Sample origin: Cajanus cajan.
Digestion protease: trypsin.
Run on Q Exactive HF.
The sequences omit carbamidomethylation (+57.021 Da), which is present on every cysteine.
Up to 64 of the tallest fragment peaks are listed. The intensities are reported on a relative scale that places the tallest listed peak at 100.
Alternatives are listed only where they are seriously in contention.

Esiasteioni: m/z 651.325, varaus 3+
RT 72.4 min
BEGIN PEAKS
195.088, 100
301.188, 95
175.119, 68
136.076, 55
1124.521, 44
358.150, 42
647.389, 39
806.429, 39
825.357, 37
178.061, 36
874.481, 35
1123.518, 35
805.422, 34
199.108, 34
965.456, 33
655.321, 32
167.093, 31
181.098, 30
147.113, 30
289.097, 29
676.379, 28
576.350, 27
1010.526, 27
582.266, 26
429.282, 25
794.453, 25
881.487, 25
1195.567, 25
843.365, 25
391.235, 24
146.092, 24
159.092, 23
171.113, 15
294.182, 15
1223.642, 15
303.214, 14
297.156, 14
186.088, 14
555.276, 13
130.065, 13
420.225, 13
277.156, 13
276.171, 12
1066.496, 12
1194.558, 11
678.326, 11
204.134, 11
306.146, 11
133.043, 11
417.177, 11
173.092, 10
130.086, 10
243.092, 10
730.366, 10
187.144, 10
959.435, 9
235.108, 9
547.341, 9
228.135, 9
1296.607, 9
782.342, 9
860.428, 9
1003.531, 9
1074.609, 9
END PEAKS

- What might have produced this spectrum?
  1. QCPTIEGGVESFAFKPGK (99%)

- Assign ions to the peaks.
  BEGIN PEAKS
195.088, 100 unassigned
301.188, 95 y3
175.119, 68 unassigned
136.076, 55 unassigned
1124.521, 44 unassigned
358.150, 42 a3
647.389, 39 y6
806.429, 39 unassigned
825.357, 37 b8-H2O
178.061, 36 unassigned
874.481, 35 unassigned
1123.518, 35 unassigned
805.422, 34 unassigned
199.108, 34 unassigned
965.456, 33 unassigned
655.321, 32 unassigned
167.093, 31 unassigned
181.098, 30 unassigned
147.113, 30 y1
289.097, 29 b2
676.379, 28 unassigned
576.350, 27 y5
1010.526, 27 y9
582.266, 26 b5-H2O
429.282, 25 y4
794.453, 25 y7
881.487, 25 y8
1195.567, 25 unassigned
843.365, 25 b8
391.235, 24 unassigned
146.092, 24 unassigned
159.092, 23 unassigned
171.113, 15 unassigned
294.182, 15 unassigned
1223.642, 15 y12
303.214, 14 unassigned
297.156, 14 unassigned
186.088, 14 unassigned
555.276, 13 PTIEGG internal
130.065, 13 unassigned
420.225, 13 unassigned
277.156, 13 unassigned
276.171, 12 unassigned
1066.496, 12 unassigned
1194.558, 11 unassigned
678.326, 11 unassigned
204.134, 11 y2
306.146, 11 SFA internal
133.043, 11 imm C(cam)
417.177, 11 unassigned
173.092, 10 unassigned
130.086, 10 y1-NH3
243.092, 10 unassigned
730.366, 10 unassigned
187.144, 10 unassigned
959.435, 9 unassigned
235.108, 9 unassigned
547.341, 9 unassigned
228.135, 9 unassigned
1296.607, 9 unassigned
782.342, 9 unassigned
860.428, 9 unassigned
1003.531, 9 unassigned
1074.609, 9 unassigned
END PEAKS

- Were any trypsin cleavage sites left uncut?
  There are none.

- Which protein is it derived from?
  Oxygen-evolving enhancer protein 1, chloroplastic (KK1_012998, A0A151TI42), residues 109 to 126.